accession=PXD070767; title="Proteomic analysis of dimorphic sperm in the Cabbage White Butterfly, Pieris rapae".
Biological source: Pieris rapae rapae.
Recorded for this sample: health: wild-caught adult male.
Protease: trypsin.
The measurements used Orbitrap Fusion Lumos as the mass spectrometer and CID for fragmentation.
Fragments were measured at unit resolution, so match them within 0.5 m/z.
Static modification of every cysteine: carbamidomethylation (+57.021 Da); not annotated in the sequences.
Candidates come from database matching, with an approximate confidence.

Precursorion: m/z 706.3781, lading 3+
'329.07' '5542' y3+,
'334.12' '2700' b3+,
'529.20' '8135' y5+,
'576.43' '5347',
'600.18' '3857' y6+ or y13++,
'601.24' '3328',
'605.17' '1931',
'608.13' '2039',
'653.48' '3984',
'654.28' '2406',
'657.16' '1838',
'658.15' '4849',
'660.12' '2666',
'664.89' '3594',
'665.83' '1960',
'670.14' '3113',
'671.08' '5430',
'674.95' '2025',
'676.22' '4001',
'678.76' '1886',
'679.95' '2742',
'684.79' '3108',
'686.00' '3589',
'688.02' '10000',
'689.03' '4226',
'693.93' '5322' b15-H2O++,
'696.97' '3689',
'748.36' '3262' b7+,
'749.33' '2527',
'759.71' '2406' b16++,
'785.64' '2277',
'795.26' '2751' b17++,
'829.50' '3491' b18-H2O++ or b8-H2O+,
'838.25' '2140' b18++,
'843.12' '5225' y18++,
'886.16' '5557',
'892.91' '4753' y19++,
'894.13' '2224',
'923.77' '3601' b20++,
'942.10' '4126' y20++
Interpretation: SFVVTDVVADGGSVALASLGPR
Match probability: 90%
Chemical formula: C93H153N25O31
Theoretical neutral mass: 2116.1164 Da
Matched intensity: 39%